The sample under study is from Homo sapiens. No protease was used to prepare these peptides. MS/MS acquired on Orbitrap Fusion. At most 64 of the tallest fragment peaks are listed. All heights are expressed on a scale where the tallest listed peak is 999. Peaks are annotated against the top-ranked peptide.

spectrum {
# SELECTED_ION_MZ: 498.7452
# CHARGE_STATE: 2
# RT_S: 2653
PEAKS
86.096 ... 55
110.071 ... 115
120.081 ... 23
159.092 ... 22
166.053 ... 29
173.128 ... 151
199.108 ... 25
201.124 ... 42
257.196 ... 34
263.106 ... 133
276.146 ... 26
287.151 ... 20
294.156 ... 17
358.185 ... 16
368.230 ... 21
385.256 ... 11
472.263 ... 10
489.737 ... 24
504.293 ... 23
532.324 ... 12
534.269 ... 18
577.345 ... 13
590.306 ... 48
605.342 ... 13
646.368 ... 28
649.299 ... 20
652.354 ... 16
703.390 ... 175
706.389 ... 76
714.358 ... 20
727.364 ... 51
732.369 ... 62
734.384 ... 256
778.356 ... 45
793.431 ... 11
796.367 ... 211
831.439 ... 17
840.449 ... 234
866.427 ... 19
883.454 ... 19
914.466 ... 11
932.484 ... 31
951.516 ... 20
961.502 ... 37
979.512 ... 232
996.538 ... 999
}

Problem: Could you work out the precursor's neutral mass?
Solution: From (m/z − 1.00728) × 2 we get 995.476 Da.

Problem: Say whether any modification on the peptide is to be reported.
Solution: Yes, it has oxidation on M8.

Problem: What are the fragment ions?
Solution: 166.053 -> y1 +M(ox), 263.106 -> y2 +P, 649.299 -> y5 +RTE, 796.367 -> y6 +F, 201.124 -> b2 +SL, 504.293 -> b4 +FR, 605.342 -> b5 +T, 734.384 -> b6 +E, 831.439 -> b7 +P, 199.108 -> y2-64, 732.369 -> y6-64, 778.356 -> y6-18, 173.128 -> a2, 577.345 -> a5, 706.389 -> a6, 489.737 -> parent-18^2+, 534.269 -> int(FRTE), 86.096 -> L/I immonium, 120.081 -> F immonium

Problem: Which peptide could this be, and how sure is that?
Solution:
1. SLFRTEPM(ox) (0.99)
Probable co-eluting peptide: GVHGNFPRL, charge 2, m/z 498.77; its peaks: 294.156 -> b3, 385.256 -> y3, 532.324 -> y4, 646.368 -> y5, 703.390 -> y6, 840.449 -> y7